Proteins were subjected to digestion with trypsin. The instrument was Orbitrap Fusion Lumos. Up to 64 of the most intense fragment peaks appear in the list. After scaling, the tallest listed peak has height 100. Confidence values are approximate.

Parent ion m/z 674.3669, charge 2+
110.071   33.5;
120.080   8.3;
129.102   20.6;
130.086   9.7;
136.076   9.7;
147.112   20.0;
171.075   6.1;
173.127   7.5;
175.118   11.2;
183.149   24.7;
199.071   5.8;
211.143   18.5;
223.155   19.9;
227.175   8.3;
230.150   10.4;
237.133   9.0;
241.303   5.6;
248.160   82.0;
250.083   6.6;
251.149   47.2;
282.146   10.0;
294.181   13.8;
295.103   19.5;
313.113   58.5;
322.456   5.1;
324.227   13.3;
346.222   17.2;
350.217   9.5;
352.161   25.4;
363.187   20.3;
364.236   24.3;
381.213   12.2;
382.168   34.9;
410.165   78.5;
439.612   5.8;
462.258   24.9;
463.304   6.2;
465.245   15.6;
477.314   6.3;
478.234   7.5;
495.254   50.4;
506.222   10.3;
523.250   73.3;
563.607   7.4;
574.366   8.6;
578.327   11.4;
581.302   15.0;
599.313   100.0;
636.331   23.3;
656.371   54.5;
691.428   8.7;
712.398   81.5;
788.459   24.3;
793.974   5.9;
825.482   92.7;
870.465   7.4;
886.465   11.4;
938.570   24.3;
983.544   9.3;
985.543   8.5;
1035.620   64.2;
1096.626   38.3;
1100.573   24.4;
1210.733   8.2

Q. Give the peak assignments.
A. 147.112 (y1 +K), 248.160 (y2 +T), 363.187 (y3 +D), 462.258 (y4 +V), 599.313 (y5 +H), 712.398 (y6 +I), 825.482 (y7 +L), 938.570 (y8 +L), 1035.620 (y9 +P), 199.071 (b2 +[-17.0265]-QS), 313.113 (b3 +N), 410.165 (b4 +P), 523.250 (b5 +L), 636.331 (b6 +L), 886.465 (b8 +IH), 985.543 (b9 +V), 1100.573 (b10 +D), 129.102 (y1-H2O), 130.086 (y1-NH3), 230.150 (y2-H2O), 581.302 (y5-H2O), 295.103 (b3-H2O), 506.222 (b5-NH3), 171.075 (a2), 382.168 (a4), 495.254 (a5), 183.149 (PL-CO internal), 211.143 (PL internal), 223.155 (IH-CO internal), 227.175 (LL internal), 237.133 (HV internal), 251.149 (IH internal), 324.227 (PLL internal), 350.217 (IHV internal), 352.161 (HVD internal), 364.236 (LIH internal), 463.304 (LIHV internal), 465.245 (IHVD internal), 477.314 (LLIH internal), 574.366 (PLLIH internal), 110.071 (imm. H)

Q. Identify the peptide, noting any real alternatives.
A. [-17.0265]-QSNPLLIHVDTK (very high)

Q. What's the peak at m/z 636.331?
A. Ion b6 is the peak at m/z 636.331: the first 6 residues (QSNPLL), charge 1+.

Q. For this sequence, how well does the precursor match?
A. Calc. m/z 674.3670, error -0.1 ppm.

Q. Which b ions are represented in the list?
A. b2, b3, b4, b5, b6, b8, b9 and b10.